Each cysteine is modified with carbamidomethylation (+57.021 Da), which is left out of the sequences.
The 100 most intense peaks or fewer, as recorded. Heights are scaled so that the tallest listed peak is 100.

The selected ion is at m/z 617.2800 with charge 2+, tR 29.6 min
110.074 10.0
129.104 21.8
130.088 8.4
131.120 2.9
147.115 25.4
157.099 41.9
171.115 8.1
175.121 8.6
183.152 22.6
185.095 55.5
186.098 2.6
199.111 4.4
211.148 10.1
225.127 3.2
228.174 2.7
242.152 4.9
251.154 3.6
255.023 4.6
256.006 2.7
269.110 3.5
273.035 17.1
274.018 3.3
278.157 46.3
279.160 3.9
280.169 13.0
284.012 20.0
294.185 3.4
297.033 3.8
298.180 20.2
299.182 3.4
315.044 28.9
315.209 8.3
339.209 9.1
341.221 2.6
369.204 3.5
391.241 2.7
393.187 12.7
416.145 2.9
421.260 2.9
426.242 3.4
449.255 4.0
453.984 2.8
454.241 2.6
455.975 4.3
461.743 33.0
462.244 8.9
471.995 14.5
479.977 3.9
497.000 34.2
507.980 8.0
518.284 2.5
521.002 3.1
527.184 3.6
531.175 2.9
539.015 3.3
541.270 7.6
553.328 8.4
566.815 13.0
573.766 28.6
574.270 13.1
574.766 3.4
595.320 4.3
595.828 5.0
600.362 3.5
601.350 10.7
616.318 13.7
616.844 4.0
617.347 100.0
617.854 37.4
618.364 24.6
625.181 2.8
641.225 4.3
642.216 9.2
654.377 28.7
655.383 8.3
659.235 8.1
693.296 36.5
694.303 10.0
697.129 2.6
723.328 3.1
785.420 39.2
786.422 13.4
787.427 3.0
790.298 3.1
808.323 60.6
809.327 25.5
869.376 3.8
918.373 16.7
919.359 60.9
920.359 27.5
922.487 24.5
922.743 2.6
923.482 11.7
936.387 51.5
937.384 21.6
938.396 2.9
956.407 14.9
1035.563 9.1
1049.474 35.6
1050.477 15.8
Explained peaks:
  147.115 y1 +K
  278.157 y2 +M
  393.187 y3 +D
  693.296 y6 +GNE
  808.323 y7 +D
  936.387 y8 +Q
  1049.474 y9 +I
  573.766 y10++ +P
  185.095 b2 +SP
  298.180 b3 +I
  426.242 b4 +Q
  541.270 b5 +D
  956.407 b9
  129.104 y1-H2O
  130.088 y1-NH3
  918.373 y8-H2O
  919.359 y8-NH3
  280.169 b3-H2O
  157.099 a2
  183.152 int(PI-CO)
  211.148 int(PI)
  242.152 int(IQ)
  339.209 int(PIQ)
  416.145 int(DGNE)
  186.098 b2 iso1
  279.160 y2 iso1
  299.182 b3 iso1
  574.270 y10++ iso1
  574.766 y10++ iso2
  694.303 y6 iso1
  809.327 y7 iso1
  920.359 y8-NH3 iso1
  937.384 y8 iso1
  1050.477 y9 iso1
Peptide candidates:
1. SPIQDGNEDMK - 99%
Modifications: none | Formula: C49H80N14O21S | Calculated mass: 1232.5343 Da | Precursor mass error: +9.0 ppm | Intensity explained: 52% | Bond coverage: 8 of 10 | Source protein: Calcium/calmodulin-dependent protein kinase type IV (CAMK4, Q16566) | Protein's organism: Homo sapiens | Precursor neutral mass: 1232.545 Da | Order taken from the database: G6-E8

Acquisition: Source organism: Homo sapiens. Peptide fragmentation: HCD.